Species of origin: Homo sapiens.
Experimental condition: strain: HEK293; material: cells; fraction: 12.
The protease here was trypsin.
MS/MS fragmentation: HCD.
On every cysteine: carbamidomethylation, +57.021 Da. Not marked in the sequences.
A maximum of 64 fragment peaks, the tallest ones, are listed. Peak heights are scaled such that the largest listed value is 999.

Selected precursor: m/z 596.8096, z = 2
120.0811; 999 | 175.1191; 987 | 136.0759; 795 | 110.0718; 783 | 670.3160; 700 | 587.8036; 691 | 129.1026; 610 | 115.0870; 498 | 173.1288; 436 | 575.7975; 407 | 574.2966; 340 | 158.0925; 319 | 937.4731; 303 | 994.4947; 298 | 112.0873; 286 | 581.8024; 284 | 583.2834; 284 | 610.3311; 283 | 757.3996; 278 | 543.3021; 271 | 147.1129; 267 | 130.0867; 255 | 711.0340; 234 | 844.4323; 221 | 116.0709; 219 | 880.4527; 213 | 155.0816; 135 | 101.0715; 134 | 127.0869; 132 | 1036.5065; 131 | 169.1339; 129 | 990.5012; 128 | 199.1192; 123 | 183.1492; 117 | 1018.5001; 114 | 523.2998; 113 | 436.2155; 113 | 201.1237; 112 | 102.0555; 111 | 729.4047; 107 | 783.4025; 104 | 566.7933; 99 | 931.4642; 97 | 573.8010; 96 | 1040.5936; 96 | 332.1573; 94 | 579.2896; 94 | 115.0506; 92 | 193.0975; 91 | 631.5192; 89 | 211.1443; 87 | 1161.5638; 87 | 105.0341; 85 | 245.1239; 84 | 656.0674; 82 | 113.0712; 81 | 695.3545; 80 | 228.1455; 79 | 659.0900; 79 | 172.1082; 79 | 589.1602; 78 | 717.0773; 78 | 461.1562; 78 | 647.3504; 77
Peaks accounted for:
- 175.1191: y1
- 436.2155: y4
- 583.2834: y5
- 670.3160: y6
- 783.4025: y7
- 880.4527: y8
- 937.4731: y9
- 994.4947: y10
- 199.1192: b1
- 523.2998: b5
- 610.3311: b6
- 757.3996: b7
- 844.4323: b8
- 931.4642: b9
- 1018.5001: b10
- 158.0925: y1-NH3
- 245.1239: y2-NH3
- 332.1573: y3-NH3
- 228.1455: a2
- 729.4047: a7
- 990.5012: a10
- 587.8036: precursor-H2O²⁺
- 115.0506: int. GG
- 127.0869: int. GP-CO
- 155.0816: int. GP
- 173.1288: int. IS-CO
- 183.1492: int. PI-CO
- 201.1237: int. IS
- 211.1443: int. PI
- 112.0873: imm. R-NH3
- 120.0811: imm. F
Suggested sequence: [Acetyl]-RGGPISFSSSR
P(correct): 0.99
Mods: acetylation on the N-terminus; Calculated mass: 1191.5996 Da; Mass error: +4.2 ppm; Intensity explained: 54%; Organism: Homo sapiens; Precursor neutral mass: 1191.605 Da; Residues whose order the peaks leave open: none